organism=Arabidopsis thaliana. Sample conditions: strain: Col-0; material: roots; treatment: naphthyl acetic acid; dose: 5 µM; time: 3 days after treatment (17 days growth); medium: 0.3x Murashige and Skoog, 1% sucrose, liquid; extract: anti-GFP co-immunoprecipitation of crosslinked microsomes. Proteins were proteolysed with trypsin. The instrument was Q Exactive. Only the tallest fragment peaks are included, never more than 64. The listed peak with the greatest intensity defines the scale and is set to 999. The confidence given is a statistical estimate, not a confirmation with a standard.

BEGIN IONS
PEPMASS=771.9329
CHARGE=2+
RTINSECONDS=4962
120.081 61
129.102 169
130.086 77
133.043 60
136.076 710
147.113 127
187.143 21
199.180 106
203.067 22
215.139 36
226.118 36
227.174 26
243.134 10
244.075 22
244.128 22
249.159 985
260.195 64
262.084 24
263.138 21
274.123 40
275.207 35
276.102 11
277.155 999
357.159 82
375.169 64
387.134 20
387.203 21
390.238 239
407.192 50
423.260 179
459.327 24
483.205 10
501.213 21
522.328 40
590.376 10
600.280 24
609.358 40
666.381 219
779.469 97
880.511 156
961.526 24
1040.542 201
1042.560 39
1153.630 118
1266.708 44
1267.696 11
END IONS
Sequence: LYLLC(cam)TIGSVYIK
Probability: 99%
Alternative assignments: none close
Formula: C73H119N15O19S
Calculated mass: 1541.8527 Da
Precursor error: -1.0 ppm
Share of listed intensity explained: 94%
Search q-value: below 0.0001
Observed mass: 1541.851 Da
Marked peaks: 129.102: y1-H2O, 130.086: y1-NH3, 133.043: imm C(cam), 136.076: imm Y, 147.113: y1, 187.143: int TI-CO, 199.180: int LL-CO, 215.139: int TI, 226.118: int GSV-H2O, 227.174: int LL, 244.075: int C(cam)T-H2O, 244.128: int GSV, 249.159: a2, 260.195: y2, 262.084: int C(cam)T, 263.138: int VY, 274.123: int LC(cam), 277.155: b2, 357.159: int LC(cam)T-H2O, 375.169: int LC(cam)T, 387.203: int LLC(cam), 390.238: b3, 407.192: int GSVY, 423.260: y3, 522.328: y4, 609.358: y5, 666.381: y6, 779.469: y7, 880.511: y8, 1040.542: y9, 1153.630: y10, 1266.708: y11